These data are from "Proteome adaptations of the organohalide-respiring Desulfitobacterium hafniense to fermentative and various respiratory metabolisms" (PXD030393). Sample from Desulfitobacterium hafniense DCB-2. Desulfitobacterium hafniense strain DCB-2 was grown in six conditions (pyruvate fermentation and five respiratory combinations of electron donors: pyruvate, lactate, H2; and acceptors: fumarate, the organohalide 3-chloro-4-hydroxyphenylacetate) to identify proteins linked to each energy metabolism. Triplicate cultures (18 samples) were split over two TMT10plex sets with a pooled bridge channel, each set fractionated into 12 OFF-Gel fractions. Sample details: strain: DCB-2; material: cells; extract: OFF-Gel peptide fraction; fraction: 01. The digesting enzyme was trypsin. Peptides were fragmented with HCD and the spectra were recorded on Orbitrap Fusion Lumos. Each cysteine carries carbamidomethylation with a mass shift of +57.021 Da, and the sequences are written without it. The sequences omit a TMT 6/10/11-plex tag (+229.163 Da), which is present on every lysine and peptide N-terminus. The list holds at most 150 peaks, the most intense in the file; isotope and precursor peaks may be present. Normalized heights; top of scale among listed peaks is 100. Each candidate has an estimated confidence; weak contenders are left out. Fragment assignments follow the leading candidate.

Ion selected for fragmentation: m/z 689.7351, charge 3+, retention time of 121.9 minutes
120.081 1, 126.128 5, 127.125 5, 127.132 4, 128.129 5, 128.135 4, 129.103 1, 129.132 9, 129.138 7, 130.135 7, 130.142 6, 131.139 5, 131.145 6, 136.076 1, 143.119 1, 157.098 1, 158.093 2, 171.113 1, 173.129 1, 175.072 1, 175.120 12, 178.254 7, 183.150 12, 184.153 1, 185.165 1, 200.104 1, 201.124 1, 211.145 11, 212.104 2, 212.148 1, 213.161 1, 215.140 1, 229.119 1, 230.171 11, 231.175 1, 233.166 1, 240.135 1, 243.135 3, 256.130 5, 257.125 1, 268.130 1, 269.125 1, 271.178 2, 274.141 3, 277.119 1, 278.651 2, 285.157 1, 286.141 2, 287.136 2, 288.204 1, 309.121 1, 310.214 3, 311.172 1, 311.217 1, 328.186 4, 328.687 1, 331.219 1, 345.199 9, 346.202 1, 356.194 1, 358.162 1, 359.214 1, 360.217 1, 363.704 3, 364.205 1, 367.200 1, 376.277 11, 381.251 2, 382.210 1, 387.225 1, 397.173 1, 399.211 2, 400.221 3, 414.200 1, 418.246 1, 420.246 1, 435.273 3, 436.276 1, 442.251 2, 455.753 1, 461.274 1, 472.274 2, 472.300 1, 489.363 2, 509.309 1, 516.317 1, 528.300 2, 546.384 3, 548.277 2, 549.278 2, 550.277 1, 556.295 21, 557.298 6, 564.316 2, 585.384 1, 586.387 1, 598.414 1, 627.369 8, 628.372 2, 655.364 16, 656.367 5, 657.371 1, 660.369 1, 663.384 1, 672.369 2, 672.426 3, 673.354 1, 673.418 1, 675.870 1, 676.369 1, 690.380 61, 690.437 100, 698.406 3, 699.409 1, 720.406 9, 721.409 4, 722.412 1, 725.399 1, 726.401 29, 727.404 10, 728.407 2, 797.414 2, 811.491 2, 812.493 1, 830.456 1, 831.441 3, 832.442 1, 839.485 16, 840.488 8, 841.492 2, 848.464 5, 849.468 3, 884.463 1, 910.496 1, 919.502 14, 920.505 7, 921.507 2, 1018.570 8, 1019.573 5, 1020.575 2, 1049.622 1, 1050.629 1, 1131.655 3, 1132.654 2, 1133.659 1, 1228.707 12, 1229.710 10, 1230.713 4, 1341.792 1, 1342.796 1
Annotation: 175.120 is y1; 288.204 is y2; 435.273 is y3; 564.316 is y4; 663.384 is y5; 720.406 is y6; 848.464 is y7; 919.502 is y8; 1018.570 is y9; 1131.655 is y10; 1228.707 is y11; 1341.792 is y12; 345.199 is b1; 442.251 is b2; 556.295 is b3; 655.364 is b4; 726.401 is b5; 839.485 is b6; 1049.622 is b8; 158.093 is y1-NH3; 271.178 is y2-NH3; 418.246 is y3-NH3; 830.456 is y7-H2O; 831.441 is y7-NH3; 698.406 is y13-NH3²⁺; 528.300 is a3; 627.369 is a4; 811.491 is a6; 129.103 is int GV-CO; 143.119 is int VA-CO; 157.098 is int GV; 171.113 is int VA; 183.150 is int LP-CO; 185.165 is int LV-CO; 200.104 is int AQ; 201.124 is int VE-CO; 211.145 is int LP; 212.104 is int PN; 213.161 is int LV; 229.119 is int VE; 257.125 is int AQG; 268.130 is int GVE-H2O; 277.119 is int EF; 285.157 is int NVA; 286.141 is int GVE; 310.214 is int PLV; 311.172 is int PNV; 356.194 is int VAQG; 381.251 is int VALP; 382.210 is int PNVA; 414.200 is int QGVE; 509.309 is int PLVAQ; 120.081 is immonium F; 230.171 is whole tag; 126.128 is tag reporter; 127.125 is tag reporter; 127.132 is tag reporter; 128.129 is tag reporter; 128.135 is tag reporter; 129.132 is tag reporter; 129.138 is tag reporter; 130.135 is tag reporter; 130.142 is tag reporter; 131.139 is tag reporter; 131.145 is tag reporter; 184.153 is int LP-CO iso1; 212.148 is int LP iso1; 231.175 is whole tag iso1; 311.217 is int PLV iso1; 346.202 is b1 iso1; 436.276 is y3 iso1; 557.298 is b3 iso1; 628.372 is a4 iso1; 656.367 is b4 iso1; 657.371 is b4 iso2; 721.409 is y6 iso1; 722.412 is y6 iso2; 727.404 is b5 iso1; 728.407 is b5 iso2; 812.493 is a6 iso1; 832.442 is y7-NH3 iso1; 840.488 is b6 iso1; 841.492 is b6 iso2; 849.468 is y7 iso1; 920.505 is y8 iso1; 921.507 is y8 iso2; 1019.573 is y9 iso1; 1020.575 is y9 iso2; 1050.629 is b8 iso1; 1132.654 is y10 iso1; 1133.659 is y10 iso2; 1229.710 is y11 iso1; 1230.713 is y11 iso2; 1342.796 is y12 iso1
Hits: {"DPNVALPLVAQGVEFLR": 0.99}
Formula: C92[13C]4H156N23[15N]O26 | Error: +5.2 ppm | Intensity explained: 61% | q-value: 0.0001 | From protein: ATP:corrinoid adenosyltransferase BtuR/CobO/CobP (Dhaf_1307, B8G245) | Order not shown by the fragments: none